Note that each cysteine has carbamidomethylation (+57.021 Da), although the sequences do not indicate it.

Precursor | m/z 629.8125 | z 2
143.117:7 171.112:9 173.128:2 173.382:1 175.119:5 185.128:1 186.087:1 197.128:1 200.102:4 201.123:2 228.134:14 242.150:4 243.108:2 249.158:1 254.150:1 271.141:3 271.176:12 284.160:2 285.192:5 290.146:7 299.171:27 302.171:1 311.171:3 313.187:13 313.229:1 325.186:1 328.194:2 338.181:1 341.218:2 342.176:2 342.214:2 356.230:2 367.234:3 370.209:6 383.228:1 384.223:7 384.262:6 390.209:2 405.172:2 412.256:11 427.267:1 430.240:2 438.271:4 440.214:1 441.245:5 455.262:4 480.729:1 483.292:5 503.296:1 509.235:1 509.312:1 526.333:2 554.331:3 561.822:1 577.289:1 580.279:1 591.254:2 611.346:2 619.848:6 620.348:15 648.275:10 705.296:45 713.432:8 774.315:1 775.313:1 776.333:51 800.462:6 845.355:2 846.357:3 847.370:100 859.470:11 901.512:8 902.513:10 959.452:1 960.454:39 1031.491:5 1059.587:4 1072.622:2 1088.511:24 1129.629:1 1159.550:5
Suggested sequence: VAGAIAAGGWDDR (0.99)
Mods: none
Theoretical neutral mass: 1257.6102 Da
Intensity explained: 72%
Bonds covered: 12 of 12
Organism: Ferrimicrobium acidiphilum
What each peak is: 143.12 is a_2; 171.11 is b_2; 175.12 is y_1; 185.13 is int. AI; 200.10 is int. AGA; 228.13 is b_3; 242.15 is int. GAI; 271.18 is a_4; 290.15 is y_2; 299.17 is b_4; 313.19 is int. AGAI; 384.26 is a_5; 405.17 is y_3; 412.26 is b_5; 480.73 is y_9^2+; 483.29 is b_6; 526.33 is a_7; 554.33 is b_7; 580.28 is y_12^2+; 591.25 is y_4; 611.35 is b_8; 648.28 is y_5; 705.30 is y_6; 776.33 is y_7; 847.37 is y_8; 960.45 is y_9; 1031.49 is y_10; 1088.51 is y_11; 1159.55 is y_12
Looks chimeric with: QGGITSPIIGASR [z=2] - 186.09 is b_2; 243.11 is b_3; 390.21 is y_4; 503.30 is y_5; 713.43 is y_7; 800.46 is y_8; 901.51 is y_9

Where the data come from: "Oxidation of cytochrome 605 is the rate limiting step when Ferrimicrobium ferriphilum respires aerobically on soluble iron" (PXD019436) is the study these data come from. This sample is of Ferrimicrobium acidiphilum DSM 19497 origin. The sample: strain: DSM 19497; material: cells. Peptides were generated by digestion with trypsin. Spectra were recorded on Orbitrap Fusion using HCD fragmentation.